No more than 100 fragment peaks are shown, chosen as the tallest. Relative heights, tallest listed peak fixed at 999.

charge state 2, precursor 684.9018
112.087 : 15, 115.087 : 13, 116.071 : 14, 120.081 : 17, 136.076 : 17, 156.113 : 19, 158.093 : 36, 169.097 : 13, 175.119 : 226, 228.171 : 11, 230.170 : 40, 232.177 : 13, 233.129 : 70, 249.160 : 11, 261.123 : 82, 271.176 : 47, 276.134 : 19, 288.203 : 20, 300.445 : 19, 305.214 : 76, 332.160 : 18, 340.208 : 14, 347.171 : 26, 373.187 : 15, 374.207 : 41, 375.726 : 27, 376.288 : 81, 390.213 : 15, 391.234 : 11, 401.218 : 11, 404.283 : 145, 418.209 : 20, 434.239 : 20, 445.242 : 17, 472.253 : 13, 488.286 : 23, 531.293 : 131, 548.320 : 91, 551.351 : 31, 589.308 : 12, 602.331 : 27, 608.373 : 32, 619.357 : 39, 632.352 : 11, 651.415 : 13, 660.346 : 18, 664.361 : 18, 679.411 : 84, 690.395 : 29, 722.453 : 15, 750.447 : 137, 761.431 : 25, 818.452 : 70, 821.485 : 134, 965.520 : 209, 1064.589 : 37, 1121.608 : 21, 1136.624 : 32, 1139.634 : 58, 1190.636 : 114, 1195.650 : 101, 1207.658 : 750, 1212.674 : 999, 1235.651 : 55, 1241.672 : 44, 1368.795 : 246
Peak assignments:
1368.795  parent+
175.119  y1+
965.520  y9+
404.283  b1+
750.447  b5+
821.485  b6+
531.293  y4-NH3+
548.320  y4+
679.411  b4+
376.288  a1+
305.214  tag ion
818.452  y8+
271.176  y2-NH3+
374.207  PYL internal
619.357  y5+
158.093  y1-NH3+
608.373  b3+
551.351  b2+
690.395  y6+
602.331  y5-NH3+
347.171  FGAA internal
761.431  y7+
288.203  y2+
434.239  y3-NH3+
276.134  FGA internal
332.160  APY internal
136.076  imm(Y)
445.242  APYL internal
120.081  imm(F)
112.087  imm(R-NH3)
722.453  a5+
651.415  a4+
401.218  y8-NH3++
Plausible peptides: {"(tmtpro)-VFGAAAPYLR": 0.99}
Formula: C59[13C]7H102N14[15N]2O15
Calculated mass: 1367.7886 Da
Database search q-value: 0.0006
From protein: Myosin-7 (MYH7, P12883)
Location: 8-17
Species: Homo sapiens
Observed mass: 1367.789 Da
Cleavage: one end was not made by the enzyme
Order not shown by the fragments: P7-Y8

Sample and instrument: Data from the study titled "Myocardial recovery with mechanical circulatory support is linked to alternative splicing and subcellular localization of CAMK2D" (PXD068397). The sample comes from Homo sapiens. Proteolytic enzyme: trypsin. The data come from Q Exactive HF-X. Note that fragments of known charge are reported as if singly charged.